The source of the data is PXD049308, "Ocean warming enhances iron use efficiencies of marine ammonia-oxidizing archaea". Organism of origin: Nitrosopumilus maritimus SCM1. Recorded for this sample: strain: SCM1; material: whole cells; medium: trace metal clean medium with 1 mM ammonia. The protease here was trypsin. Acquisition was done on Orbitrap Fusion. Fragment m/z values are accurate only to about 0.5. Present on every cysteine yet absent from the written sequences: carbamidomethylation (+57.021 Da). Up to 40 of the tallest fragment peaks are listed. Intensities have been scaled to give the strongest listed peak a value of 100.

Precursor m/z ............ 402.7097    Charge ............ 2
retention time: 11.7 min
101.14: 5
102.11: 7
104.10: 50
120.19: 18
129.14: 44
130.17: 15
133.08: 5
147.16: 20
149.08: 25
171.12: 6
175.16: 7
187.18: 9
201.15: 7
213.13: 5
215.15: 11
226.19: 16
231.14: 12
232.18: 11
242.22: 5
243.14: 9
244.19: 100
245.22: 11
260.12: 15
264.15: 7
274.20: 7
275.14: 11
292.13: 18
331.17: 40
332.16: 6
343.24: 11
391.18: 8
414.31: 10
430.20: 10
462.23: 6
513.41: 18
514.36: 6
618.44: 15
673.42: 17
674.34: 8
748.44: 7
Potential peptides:
1. MCVAVPK [99%]
Modified residues: only the fixed ones; Precursor error: +1.8 ppm; Share of listed intensity explained: 50%; Backbone bonds with an ion: 6 of 6; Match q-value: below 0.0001; Protein's organism: Nitrosopumilus maritimus; Observed mass: 803.405 Da
Annotated peaks:
y(1)-H2O: 129.14
y(1): 147.16
y(2)-H2O: 226.19
y(2): 244.19
a(2): 264.15
b(2)-H2O: 274.20
b(2)-NH3: 275.14
b(2): 292.13
y(3): 343.24
b(3): 391.18
y(4): 414.31
b(4): 462.23
y(5): 513.41
y(5) iso1: 514.36
y(6): 673.42
y(6) iso1: 674.34